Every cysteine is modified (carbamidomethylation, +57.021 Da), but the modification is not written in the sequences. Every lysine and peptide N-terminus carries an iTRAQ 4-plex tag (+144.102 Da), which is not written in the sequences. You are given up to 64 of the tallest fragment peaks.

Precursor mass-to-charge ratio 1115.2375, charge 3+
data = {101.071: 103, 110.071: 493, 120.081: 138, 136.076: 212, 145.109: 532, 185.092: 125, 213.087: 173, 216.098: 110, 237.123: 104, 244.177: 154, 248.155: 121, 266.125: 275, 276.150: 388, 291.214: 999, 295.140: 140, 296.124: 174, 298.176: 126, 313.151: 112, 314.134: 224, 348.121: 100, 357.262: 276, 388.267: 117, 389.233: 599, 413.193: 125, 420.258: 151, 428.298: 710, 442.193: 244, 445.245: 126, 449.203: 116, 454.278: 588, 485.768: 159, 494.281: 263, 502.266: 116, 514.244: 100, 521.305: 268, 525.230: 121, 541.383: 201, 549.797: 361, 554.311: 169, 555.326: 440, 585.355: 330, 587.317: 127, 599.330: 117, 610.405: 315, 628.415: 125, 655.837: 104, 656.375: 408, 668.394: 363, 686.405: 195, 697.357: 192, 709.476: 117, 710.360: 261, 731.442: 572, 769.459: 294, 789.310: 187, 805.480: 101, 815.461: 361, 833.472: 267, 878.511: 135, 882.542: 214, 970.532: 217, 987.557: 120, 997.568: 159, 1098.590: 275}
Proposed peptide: MLPVTFHQPDTYVPSQETMDLLTTYK [almost certain]
Modified residues: only the fixed ones
Molecular formula: C146[13C]6H235N33[15N]2O45S2
Calculated monoisotopic mass: 3342.6760 Da
Precursor error: +4.4 ppm
Intensity explained: 71%
Cleavages seen: 15 of 25
Order not fixed by the main ion series: P3-V4, P9-D10, T11-M19
Ions assigned: 101.071 = imm. Q; 110.071 = imm. H; 120.081 = imm. F; 136.076 = imm. Y; 145.109 = intact tag; 185.092 = PS internal; 213.087 = PD internal; 216.098 = SQ internal; 248.155 = a1; 266.125 = HQ internal; 276.150 = b1; 291.214 = y1; 295.140 = PSQ-H2O internal; 296.124 = PDT-H2O internal; 298.176 = PVT internal; 313.151 = PSQ internal; 314.134 = PDT internal; 348.121 = TMD internal; 389.233 = b2; 413.193 = FHQ internal; 442.193 = QPDT internal; 445.245 = PVTF internal; 454.278 = y2; 485.768 = b7^2+; 514.244 = TFHQ internal; 549.797 = b8^2+; 555.326 = y3; 585.355 = b4; 655.837 = b10^2+; 656.375 = y4; 668.394 = b5-H2O; 686.405 = b5; 697.357 = b11-H2O^2+; 710.360 = PVTFHQ internal; 769.459 = y5; 805.480 = a6; 815.461 = b6-H2O; 833.472 = b6; 882.542 = y6; 970.532 = b7; 997.568 = y7; 1098.590 = b8

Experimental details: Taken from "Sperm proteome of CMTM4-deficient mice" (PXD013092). The sample under study is from Mus musculus. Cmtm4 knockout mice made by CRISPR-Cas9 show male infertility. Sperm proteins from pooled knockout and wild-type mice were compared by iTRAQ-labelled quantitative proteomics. The enzyme used for digestion was trypsin. Instrument = Q Exactive.